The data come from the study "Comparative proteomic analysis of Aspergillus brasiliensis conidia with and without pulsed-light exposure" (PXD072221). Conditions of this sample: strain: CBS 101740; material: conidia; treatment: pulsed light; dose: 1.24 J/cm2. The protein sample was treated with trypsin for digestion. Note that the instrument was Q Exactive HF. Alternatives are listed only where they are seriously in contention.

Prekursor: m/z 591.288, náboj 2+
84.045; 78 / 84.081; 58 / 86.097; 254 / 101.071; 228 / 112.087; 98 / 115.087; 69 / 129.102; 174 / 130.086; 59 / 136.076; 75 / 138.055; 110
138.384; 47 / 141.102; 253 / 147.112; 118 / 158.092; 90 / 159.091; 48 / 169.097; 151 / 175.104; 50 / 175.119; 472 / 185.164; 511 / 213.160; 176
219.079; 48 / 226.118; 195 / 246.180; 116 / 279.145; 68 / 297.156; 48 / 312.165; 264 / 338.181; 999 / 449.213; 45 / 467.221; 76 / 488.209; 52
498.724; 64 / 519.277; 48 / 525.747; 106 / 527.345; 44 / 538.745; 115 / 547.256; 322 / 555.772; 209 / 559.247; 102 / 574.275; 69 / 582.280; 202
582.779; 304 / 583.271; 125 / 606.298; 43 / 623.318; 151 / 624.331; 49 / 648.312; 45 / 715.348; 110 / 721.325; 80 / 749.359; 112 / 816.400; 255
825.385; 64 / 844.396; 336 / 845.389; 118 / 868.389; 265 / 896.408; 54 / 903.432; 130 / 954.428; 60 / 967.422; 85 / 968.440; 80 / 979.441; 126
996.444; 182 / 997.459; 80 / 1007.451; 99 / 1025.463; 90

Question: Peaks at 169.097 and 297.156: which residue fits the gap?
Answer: The distance between the peaks is 128.059, which fits the residue mass of glutamine (Q), 128.059.

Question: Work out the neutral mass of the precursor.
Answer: Subtract 1.00728 from the m/z and multiply the result by 2: 1180.561 Da.

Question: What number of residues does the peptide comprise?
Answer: It contains 9 residues.

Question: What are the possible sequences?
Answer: APQFDREYR
Confidence in the match: near certain, 99%

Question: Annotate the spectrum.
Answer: immonium E-H2O 84.05; immonium Q 101.07; immonium R-NH3 112.09; immonium Y 136.08; a2 141.10; y1-NH3 158.09; b2 169.10; y1 175.12; internal PQ 226.12; b3-H2O 279.15; b3 297.16; y4++ 312.17; y2 338.18; y3-H2O 449.21; y3 467.22; internal PQFD 488.21; y7-NH3++ 498.72; y8-NH3++ 547.26; y8++ 555.77; b5 559.25; precursor-H2O++ 582.28; precursor-NH3++ 582.78; y4-NH3 606.30; y4 623.32; b6 715.35; y5-NH3 721.33; a7 816.40; b7 844.40; y6-NH3 868.39; y7-NH3 996.44; b8 1007.45